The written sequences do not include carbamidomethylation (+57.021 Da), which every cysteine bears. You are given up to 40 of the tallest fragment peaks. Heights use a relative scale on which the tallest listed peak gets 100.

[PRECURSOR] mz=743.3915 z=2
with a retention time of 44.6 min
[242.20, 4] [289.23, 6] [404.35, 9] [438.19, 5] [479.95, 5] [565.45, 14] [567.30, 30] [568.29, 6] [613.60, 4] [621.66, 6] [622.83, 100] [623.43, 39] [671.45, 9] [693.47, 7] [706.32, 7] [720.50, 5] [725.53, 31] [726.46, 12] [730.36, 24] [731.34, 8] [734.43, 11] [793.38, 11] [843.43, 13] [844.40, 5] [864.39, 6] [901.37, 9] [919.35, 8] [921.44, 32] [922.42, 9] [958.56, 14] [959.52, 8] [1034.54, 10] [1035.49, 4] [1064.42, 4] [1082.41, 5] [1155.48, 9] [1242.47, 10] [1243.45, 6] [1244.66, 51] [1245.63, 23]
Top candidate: LQPLLGASAEEMAR - 90%
Modified residues: none; Precursor mass error: +1.8 ppm; Bonds covered: 6 of 13; Protein: ubiquitinyl hydrolase 1 (CHLRE_07g336200v5, A0A2K3DKA3); Location: 1227-1240; Species: Chlamydomonas reinhardtii; Neutral mass: 1484.768 Da; Residues the ladder does not order: L1-Q2, P3-L4, A9-R14
Peak annotations:
mz,ion
622.83,y12^2
1244.66,y12
921.44,y9
1245.63,y12 isotope
565.45,b5
734.43,parent-H2O^2
793.38,y7
1034.54,y10
922.42,y9 isotope
693.47,b7
706.32,y6
864.39,y8
242.20,b2
1035.49,y10 isotope

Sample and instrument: The sample was sourced from Chlamydomonas reinhardtii. Experimental condition: run type: fraction series; material: whole cells; fraction: 50. The protein sample was treated with trypsin for digestion. Peptide fragmentation: CID. Fragment m/z values are accurate only to about 0.5.